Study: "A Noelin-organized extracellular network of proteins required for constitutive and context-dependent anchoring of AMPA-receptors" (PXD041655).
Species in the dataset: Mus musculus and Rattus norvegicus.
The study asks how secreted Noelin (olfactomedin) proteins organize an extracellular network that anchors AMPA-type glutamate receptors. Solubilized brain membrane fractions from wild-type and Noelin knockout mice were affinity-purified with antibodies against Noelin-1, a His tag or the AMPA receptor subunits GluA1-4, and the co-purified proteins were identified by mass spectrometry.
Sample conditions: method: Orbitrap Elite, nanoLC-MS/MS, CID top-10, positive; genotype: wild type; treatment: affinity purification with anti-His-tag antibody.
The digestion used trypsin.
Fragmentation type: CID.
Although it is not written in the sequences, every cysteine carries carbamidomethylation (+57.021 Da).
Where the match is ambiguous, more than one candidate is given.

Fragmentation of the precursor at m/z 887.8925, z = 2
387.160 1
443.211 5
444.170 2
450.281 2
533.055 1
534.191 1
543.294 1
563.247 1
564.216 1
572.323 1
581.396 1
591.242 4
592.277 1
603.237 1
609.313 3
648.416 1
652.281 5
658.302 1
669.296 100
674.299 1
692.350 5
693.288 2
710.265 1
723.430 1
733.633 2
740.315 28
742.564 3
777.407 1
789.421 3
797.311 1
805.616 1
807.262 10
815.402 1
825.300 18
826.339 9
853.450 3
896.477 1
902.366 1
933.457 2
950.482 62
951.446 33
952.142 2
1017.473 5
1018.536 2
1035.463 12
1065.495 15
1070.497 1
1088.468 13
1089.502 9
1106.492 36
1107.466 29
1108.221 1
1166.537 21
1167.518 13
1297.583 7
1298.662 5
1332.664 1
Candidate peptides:
- FGSWMTDPLAPEGD(-18.01)NR 75%
- FGSWMTDPLAPE(-18.01)GDNR 10%
Measured neutral mass: 1773.770 Da
Peak identities for the leading candidate:
443.211	y4
591.242	b5-H2O
652.281	y6-NH3
669.296	y6
740.315	y7
825.300	b7
933.457	y9-NH3
950.482	y9
1017.473	b9-H2O
1035.463	b9
1065.495	y10
1088.468	b10-H2O
1106.492	b10
1166.537	y11
1297.583	y12